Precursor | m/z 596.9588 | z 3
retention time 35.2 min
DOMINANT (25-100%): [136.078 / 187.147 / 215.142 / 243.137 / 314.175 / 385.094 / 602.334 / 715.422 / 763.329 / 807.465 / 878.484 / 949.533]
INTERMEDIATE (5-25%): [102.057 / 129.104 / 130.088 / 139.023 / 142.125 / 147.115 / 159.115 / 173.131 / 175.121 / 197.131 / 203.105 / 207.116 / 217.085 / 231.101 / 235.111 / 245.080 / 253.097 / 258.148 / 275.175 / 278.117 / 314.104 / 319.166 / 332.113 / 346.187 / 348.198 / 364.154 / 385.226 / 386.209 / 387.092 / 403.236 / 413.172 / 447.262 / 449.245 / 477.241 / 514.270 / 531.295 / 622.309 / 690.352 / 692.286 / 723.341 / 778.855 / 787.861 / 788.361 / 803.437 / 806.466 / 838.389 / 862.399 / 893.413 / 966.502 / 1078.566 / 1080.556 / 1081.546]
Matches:
  ITESDYNYINEKGDK (confidence 0.99)
Mods: none
Formula: C77H117N19O30
Error: +18.5 ppm
Explained intensity: 36%
Cleavages seen: 11 of 14
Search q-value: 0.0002
From protein: Extracellular electron transfer flavoprotein PplA (pplA, A0AAW9K6Z1)
Order not fixed by the main ion series: S4-D5, N10-E11, G13-D14
Fragment matches: 102.06 [immonium E], 129.10 [y1-H2O], 130.09 [y1-NH3], 136.08 [immonium Y], 147.12 [y1], 187.15 [a2], 197.13 [b2-H2O], 215.14 [b2], 314.10 [internal-ESD-H2O], 319.17 [y3], 332.11 [internal-ESD], 447.26 [y4], 622.31 [y10 2+], 690.35 [y6], 723.34 [y12 2+], 778.86 [y13-H2O 2+], 787.86 [y13 2+], 788.36 [y13 2+ isotope], 803.44 [y7], 838.39 [y14 2+], 966.50 [y8], 1080.56 [y9]
Likely co-fragmented peptide: IEAYLAQQQK, 2+, precursor 596.33. Ions: 243.14 [b2], 275.18 [y2], 314.18 [b3], 403.24 [y3], 477.24 [b4], 531.30 [y4], 602.33 [y5], 715.42 [y6], 878.48 [y7], 1078.57 [y9]

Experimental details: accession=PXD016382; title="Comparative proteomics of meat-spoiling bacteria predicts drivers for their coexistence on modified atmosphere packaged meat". Conditions of this sample: material: bacterial cells; medium: meat simulation medium; time: exponential growth phase. Digestion: trypsin. Fragment spectra were generated by HCD and measured on Q Exactive HF-X.